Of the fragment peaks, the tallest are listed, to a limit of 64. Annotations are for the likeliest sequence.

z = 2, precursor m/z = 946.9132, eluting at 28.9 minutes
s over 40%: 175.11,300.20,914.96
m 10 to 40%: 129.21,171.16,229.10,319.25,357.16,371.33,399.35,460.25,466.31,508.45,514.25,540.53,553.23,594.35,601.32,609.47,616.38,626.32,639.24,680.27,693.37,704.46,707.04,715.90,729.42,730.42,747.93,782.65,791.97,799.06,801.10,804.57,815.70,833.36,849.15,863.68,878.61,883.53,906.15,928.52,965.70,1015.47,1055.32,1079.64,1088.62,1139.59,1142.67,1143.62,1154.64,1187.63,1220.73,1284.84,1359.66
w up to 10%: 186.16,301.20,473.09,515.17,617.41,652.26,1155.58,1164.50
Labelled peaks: y(1)+ +R 175.11; y(3)+ +GS 319.25; y(4)+ +F 466.31; y(5)+ +S 553.23; y(10)++ 540.53; y(12)++ +GD 626.32; y(15)++ +AGD 747.93; b(2)+ +ID 229.10; b(3)+ +A 300.20; b(4)+ +V 399.35
Candidate: IDAVAGDGDHGQGM(ox)SFGSR
Probability correct: 99%
Lower-ranked matches: -
Modified residues: oxidation on M14
Calculated monoisotopic mass: 1891.8119 Da
Explained intensity: 25%
Bonds covered: 9 of 18
From protein: L-erythrulose 1-kinase (lerK, A0R758)
Species: Mycolicibacterium smegmatis
Neutral mass: 1891.812 Da

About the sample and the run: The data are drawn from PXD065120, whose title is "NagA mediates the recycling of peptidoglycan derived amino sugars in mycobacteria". Organism of origin: Mycolicibacterium smegmatis. Recorded for this sample: material: whole cells; medium: Middlebrook 7H9; time: mid-exponential phase (OD600 0.8); genotype: wild type. Digestion: trypsin. MS/MS acquired on Orbitrap Fusion. Expect fragment mass errors of up to 0.5 m/z.